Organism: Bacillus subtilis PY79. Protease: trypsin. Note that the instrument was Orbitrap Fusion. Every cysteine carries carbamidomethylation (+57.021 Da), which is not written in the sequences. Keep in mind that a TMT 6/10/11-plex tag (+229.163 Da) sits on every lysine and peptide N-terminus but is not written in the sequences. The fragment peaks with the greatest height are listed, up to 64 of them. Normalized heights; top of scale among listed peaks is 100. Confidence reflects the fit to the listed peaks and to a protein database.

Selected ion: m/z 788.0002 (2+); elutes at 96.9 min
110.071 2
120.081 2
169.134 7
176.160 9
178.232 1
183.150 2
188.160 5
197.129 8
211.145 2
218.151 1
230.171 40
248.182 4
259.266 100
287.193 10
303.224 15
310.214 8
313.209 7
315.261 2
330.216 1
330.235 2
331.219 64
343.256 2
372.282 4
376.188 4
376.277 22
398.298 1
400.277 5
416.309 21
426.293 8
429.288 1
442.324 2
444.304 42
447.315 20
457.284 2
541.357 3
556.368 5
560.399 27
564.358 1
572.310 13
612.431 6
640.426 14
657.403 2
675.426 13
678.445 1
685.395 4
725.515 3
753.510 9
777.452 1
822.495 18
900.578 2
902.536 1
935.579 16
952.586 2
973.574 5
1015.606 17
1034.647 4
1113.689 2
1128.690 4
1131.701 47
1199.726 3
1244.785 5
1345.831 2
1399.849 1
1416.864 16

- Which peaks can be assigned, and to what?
  y1+ +K 376.277, y2+ +A 447.315, y3+ +I 560.399, y4+ +D 675.426, y5+ +F 822.495, y6+ +L 935.579, y7+ +V 1034.647, y8+ +P 1131.701, y9+ +I 1244.785, b1+ +T 331.219, b2+ +I 444.304, b3+ +P 541.357, b4+ +V 640.426, b5+ +L 753.510, b6+ +F 900.578, b7+ +D 1015.606, b8+ +I 1128.690, b9+ +A 1199.726, y8-H2O+ 1113.689, b2-H2O+ 426.293, a1+ 303.224, a2+ 416.309, a4+ 612.431, a5+ 725.515, internal-PV-CO 169.134, internal-IP-CO 183.150, internal-PV 197.129, internal-IP 211.145, internal-IPV 310.214, internal-LFD 376.188, internal-PVLF 457.284, internal-PVLFD 572.310, internal-PVLFDI 685.395, imm(F) 120.081, tag ion 230.171

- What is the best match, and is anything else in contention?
  TIPVLFDIAK - 99%